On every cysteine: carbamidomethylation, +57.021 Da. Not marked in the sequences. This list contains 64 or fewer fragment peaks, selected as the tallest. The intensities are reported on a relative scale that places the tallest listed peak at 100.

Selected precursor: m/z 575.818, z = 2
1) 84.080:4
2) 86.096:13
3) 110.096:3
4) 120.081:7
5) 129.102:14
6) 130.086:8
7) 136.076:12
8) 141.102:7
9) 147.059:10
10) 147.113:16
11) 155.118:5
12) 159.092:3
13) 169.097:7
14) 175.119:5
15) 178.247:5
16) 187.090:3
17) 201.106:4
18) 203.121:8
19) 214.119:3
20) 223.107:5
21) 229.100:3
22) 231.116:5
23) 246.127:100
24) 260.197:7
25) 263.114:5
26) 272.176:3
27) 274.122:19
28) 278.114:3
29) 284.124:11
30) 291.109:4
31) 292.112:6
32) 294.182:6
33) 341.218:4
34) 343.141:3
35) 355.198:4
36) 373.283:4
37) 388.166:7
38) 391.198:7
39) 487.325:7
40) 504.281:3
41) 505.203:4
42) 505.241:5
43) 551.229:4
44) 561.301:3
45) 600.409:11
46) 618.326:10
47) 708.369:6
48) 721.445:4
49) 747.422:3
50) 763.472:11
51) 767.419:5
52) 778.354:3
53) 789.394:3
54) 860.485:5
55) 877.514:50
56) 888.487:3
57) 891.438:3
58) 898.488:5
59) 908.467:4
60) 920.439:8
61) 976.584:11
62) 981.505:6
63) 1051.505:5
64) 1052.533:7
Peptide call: (+43.01)-MVNYLNLLK
How sure: 0.80
Peak assignments:
84.08: imm K-NH3
86.10: imm L/I
129.10: y_1-H2O
130.09: y_1-NH3
136.08: imm Y
147.06: a_1
147.11: y_1
214.12: int. VN
246.13: a_2
260.20: y_2
274.12: b_2
278.11: int. NY
341.22: int. LNL
373.28: y_3
388.17: b_3
391.20: int. NYL
487.33: y_4
504.28: int. YLNL
505.24: int. NYLN
551.23: b_4
600.41: y_5
763.47: y_6
778.35: b_6
860.49: y_7-NH3
877.51: y_7
891.44: b_7
976.58: y_8

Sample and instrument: This sample is of Prevotella intermedia ATCC 25611 = DSM 20706 origin. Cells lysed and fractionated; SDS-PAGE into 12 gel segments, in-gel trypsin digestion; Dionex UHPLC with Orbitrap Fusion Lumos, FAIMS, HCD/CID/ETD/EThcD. Conditions of this sample: strain: ATCC 25611. Proteolytic enzyme: trypsin. Data were collected on Orbitrap Fusion Lumos.